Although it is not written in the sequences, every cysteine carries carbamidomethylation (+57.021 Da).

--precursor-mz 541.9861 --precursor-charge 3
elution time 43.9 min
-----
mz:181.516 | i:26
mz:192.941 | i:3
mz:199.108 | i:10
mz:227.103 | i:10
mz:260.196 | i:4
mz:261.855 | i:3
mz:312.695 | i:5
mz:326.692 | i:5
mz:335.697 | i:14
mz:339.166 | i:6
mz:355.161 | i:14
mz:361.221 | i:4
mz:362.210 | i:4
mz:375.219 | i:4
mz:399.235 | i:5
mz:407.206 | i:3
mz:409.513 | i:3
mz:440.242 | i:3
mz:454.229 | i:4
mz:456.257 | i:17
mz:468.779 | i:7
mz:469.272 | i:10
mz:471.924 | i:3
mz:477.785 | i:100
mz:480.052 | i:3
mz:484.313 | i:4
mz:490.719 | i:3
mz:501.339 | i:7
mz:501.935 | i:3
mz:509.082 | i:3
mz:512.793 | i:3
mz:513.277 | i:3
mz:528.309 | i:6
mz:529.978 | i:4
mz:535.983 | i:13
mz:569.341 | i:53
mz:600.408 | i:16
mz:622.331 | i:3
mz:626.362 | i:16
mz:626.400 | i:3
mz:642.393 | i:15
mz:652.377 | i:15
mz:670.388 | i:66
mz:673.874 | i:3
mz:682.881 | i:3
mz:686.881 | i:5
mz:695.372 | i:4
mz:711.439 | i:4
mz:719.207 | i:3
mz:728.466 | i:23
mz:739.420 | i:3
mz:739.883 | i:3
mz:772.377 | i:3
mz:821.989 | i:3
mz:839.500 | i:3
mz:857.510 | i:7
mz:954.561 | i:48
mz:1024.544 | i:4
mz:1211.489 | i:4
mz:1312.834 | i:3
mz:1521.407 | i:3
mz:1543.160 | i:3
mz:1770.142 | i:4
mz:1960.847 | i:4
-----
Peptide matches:
1) RLEGLTPEQVQLLK - very strong, 99%
Molecular formula: C72H126N20O22
Theoretical neutral mass: 1622.9356 Da
Mass error: +0.6 ppm
Backbone bonds with an ion: 10 of 13
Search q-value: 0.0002
From protein: Uncharacterized protein (CHLRE_03g212305v5, A0A2K3DZW8)
Residues: 225-238
Species: Chlamydomonas reinhardtii
Precursor neutral mass: 1622.936 Da
Fragment assignments:
* 260.196 = y2 +LK
* 501.339 = y4 +QL
* 600.408 = y5 +V
* 728.466 = y6 +Q
* 857.510 = y7 +E
* 954.561 = y8 +P
* 477.785 = y8 2+
* 528.309 = y9 2+ +T
* 399.235 = b3 +RLE
* 456.257 = b4 +G
* 569.341 = b5 +L
* 670.388 = b6 +T
* 335.697 = b6 2+
* 1024.544 = b9 +PEQ
* 682.881 = b12 2+ +VQL
* 739.420 = b13 2+ +L
* 484.313 = y4-NH3
* 711.439 = y6-NH3
* 839.500 = y7-H2O
* 468.779 = y8-H2O 2+
* 469.272 = y8-NH3 2+
* 652.377 = b6-H2O
* 326.692 = b6-H2O 2+
* 375.219 = b7-H2O 2+
* 673.874 = b12-H2O 2+
* 642.393 = a6
* 535.983 = prec-H2O 3+
* 199.108 = TP internal
* 227.103 = PE internal
* 355.161 = PEQ internal
* 454.229 = PEQV internal
* 695.372 = PEQVQL internal

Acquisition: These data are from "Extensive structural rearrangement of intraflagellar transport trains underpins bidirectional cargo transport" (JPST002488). Organism: Chlamydomonas reinhardtii. The sample: strain: CC-4422 (dhc1b-3, mt+); genotype: dhc1b-3 temperature-sensitive dynein-2 heavy chain mutant; material: cilia; treatment: 34 °C for 10 hours, in situ DSSO cross-linking; medium: Tris-acetate-phosphate (TAP); extract: DSSO cross-linked peptides, size exclusion chromatography fraction; fraction: SEC C4. The digestion used trypsin. The instrument in this experiment was Orbitrap Eclipse.